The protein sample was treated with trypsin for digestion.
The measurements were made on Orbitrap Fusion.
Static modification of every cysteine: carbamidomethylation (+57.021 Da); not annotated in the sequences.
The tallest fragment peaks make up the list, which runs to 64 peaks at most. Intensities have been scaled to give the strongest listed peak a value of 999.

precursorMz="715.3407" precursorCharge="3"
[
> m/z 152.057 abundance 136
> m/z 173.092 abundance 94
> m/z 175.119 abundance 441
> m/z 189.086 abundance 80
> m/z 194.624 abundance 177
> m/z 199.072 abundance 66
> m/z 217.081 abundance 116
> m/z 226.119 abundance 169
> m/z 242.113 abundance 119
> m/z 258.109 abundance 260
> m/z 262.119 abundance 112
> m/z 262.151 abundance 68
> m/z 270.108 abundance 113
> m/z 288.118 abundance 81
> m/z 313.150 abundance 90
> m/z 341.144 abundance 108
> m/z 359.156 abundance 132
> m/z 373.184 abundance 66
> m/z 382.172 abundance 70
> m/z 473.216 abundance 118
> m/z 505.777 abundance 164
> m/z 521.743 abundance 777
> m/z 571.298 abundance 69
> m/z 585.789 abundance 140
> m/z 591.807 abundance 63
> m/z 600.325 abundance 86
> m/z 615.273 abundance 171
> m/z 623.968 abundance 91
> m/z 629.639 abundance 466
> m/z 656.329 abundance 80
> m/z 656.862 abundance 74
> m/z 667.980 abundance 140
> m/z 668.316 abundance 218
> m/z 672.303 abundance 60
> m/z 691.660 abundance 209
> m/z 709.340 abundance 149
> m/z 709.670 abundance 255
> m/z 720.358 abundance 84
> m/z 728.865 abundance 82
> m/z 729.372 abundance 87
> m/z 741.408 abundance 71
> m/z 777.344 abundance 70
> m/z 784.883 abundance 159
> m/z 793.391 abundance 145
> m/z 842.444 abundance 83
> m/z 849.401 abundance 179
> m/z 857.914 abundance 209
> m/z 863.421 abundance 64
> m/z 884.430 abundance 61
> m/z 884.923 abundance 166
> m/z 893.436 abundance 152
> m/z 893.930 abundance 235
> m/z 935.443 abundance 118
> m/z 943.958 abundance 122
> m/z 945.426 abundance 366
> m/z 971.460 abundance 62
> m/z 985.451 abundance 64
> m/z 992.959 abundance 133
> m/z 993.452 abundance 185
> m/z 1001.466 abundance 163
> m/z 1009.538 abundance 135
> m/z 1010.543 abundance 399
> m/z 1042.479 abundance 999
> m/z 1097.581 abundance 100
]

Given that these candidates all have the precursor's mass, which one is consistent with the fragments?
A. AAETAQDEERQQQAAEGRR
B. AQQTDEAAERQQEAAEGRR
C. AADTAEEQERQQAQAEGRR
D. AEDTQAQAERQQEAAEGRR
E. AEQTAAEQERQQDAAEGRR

Option C. Matching b and y ions: 7 for A, 3 for B, 13 for C, 3 for D and 4 for E.

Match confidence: 99%
Labelled peaks: {"629.639": "y16+++", "175.119": "y1+", "258.109": "b3+", "709.670": "precursor-NH3+++", "893.930": "y15++ isotope", "668.316": "y17+++ isotope", "691.660": "y18+++", "857.914": "y14++", "993.452": "y17-NH3++ isotope", "849.401": "y14-NH3++", "194.624": "y3++", "615.273": "b11++", "884.923": "y15-NH3++", "1001.466": "y17++", "784.883": "y13-NH3++", "893.436": "y15++", "709.340": "precursor-H2O+++", "793.391": "y13++", "667.980": "y17+++", "992.959": "y17-NH3++", "359.156": "b4+", "943.958": "y16++", "935.443": "y16-NH3++", "270.108": "internal ADT-H2O", "341.144": "b4-H2O+", "729.372": "y12++ isotope", "600.325": "y10++", "720.358": "y12-NH3++", "728.865": "y12++", "288.118": "internal ADT", "656.329": "y11-NH3++", "571.298": "y5-NH3+", "985.451": "b18++", "591.807": "y10-NH3++", "884.430": "y15-H2O++"}